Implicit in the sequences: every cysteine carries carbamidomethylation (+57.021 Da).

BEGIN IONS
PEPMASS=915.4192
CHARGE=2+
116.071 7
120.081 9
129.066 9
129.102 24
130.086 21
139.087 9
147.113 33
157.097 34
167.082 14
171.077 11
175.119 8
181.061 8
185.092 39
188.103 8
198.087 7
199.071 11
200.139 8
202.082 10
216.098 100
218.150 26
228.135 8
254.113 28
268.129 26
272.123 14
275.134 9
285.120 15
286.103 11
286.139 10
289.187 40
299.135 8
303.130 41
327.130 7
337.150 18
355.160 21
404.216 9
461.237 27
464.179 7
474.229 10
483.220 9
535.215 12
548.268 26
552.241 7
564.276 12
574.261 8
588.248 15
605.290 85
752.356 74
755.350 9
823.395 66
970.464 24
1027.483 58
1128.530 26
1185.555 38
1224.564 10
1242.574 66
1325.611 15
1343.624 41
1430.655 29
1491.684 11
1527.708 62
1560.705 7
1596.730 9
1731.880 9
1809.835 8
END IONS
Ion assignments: [(120.081, "imm F"), (129.102, "y1-H2O"), (130.086, "y1-NH3"), (147.113, "y1"), (157.097, "int SP-CO"), (167.082, "int SP-H2O"), (185.092, "int SP"), (188.103, "a2"), (198.087, "b2-H2O"), (199.071, "b2-NH3"), (200.139, "y2-H2O"), (202.082, "int NS"), (216.098, "b2"), (218.150, "y2"), (254.113, "int SPS-H2O"), (268.129, "int PST-H2O"), (272.123, "int SPS"), (275.134, "a3"), (285.120, "b3-H2O"), (286.103, "b3-NH3"), (286.139, "int PST"), (289.187, "y3"), (299.135, "int NSP"), (303.130, "b3"), (404.216, "y4"), (461.237, "y5"), (548.268, "y6"), (605.290, "y7"), (752.356, "y8"), (755.350, "y17-H2O²⁺"), (823.395, "y9"), (970.464, "y10"), (1027.483, "y11"), (1128.530, "y12"), (1185.555, "y13"), (1224.564, "y14-H2O"), (1242.574, "y14"), (1325.611, "y15-H2O"), (1343.624, "y15"), (1430.655, "y16"), (1527.708, "y17"), (1596.730, "y18-H2O")]
Candidate: TNSPSTGGTGFAFGSGDAAK 0.99
Elemental formula: C77H116N22O30
Precursor mass error: +0.6 ppm
Share of listed intensity explained: 85%
Backbone bonds with an ion: 18 of 19
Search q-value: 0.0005
Observed mass: 1828.824 Da
Peptide ends: one end was not made by the enzyme
Stretches of unproven order: T1-N2

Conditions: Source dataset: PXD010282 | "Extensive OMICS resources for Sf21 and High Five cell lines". The study's record names Spodoptera frugiperda and Trichoplusia ni. Recorded for this sample: strain: Sf21; material: cells; extract: tryptic peptides, high pH reversed-phase prefractionated; method: MaxQuant Andromeda peak list, HCD FTMS. Cleaved with trypsin. These are deconvoluted peaks, so an ion of higher charge, the precursor included, can appear at its 1+ m/z.